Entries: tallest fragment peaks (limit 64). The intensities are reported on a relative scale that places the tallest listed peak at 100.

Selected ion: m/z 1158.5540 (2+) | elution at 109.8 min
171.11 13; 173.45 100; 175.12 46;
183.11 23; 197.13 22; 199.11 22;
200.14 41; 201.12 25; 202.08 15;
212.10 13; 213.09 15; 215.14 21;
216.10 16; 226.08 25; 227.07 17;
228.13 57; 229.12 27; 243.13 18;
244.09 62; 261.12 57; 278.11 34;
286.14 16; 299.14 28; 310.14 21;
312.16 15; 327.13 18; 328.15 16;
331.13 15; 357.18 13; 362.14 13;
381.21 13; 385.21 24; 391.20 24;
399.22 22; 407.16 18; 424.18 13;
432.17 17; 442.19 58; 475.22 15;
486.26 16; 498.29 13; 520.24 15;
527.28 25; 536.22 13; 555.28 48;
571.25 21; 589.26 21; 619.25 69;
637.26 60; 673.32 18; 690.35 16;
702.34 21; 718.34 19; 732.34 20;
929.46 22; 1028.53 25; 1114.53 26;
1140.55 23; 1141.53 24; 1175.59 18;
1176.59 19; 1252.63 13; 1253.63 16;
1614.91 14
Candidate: LGIDVTSDQVFPTENLYYNQ (prob. 90%)
Modifications: none; Calculated mass: 2315.0958 Da; Mass error: -1.0 ppm; Bond coverage: 8 of 19; Protein: UPF0371 protein FN1121 (FN1121, Q8REI1); Precursor neutral mass: 2315.093 Da
Marked peaks: b2 (171.11); y2-NH3 (244.09); y2 (261.12); b4-H2O (381.21); b4 (399.22); y3-NH3 (407.16); y3 (424.18); b5 (498.29); b9 (929.46); b10 (1028.53); b11 (1175.59); b11 isotope (1176.59)

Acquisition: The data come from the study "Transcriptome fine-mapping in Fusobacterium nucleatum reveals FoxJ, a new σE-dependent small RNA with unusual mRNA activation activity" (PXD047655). Taxonomy: Fusobacterium nucleatum subsp. nucleatum ATCC 23726. Sample details: strain: ATCC 23726; material: cells; genome: NZ_CP028109.1. Proteolysis was carried out with trypsin. The instrument in this experiment was Orbitrap Fusion; ions were fragmented by HCD.